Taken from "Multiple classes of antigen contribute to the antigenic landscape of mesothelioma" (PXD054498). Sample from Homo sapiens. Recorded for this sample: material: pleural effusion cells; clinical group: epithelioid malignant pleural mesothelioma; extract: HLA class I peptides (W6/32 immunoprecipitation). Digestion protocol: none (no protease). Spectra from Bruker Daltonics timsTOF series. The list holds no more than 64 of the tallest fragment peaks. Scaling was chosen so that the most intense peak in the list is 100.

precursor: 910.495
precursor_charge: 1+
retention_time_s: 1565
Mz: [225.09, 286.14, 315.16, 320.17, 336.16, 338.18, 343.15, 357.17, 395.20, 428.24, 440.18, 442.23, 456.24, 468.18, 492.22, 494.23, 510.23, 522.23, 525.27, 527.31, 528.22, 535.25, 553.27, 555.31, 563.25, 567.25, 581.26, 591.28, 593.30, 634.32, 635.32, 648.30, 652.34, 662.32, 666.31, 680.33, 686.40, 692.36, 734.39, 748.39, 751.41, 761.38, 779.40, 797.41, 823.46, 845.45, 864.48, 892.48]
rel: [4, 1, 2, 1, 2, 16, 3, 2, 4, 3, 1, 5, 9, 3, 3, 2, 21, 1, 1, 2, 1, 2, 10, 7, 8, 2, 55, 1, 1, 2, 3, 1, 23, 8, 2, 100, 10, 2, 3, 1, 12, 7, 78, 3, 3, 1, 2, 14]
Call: SHIGDAVVI (99%)
Modified residues: none | Formula: C40H67N11O13 | Intensity explained: 86% | From protein: Proliferating cell nuclear antigen (PCNA, P12004) | Neutral mass: 909.488 Da
Fragment ions:
mz,ion
225.09,b2
286.14,int(IGD)
338.18,b3
343.15,int(GDAV)
357.17,int(IGDA)
395.20,b4
492.22,b5-H2O
510.23,b5
553.27,a6
555.31,y6-H2O
563.25,b6-H2O
581.26,b6
652.34,a7
662.32,b7-H2O
680.33,b7
686.40,y7
751.41,a8
761.38,b8-H2O
779.40,b8
823.46,y8
892.48,parent-H2O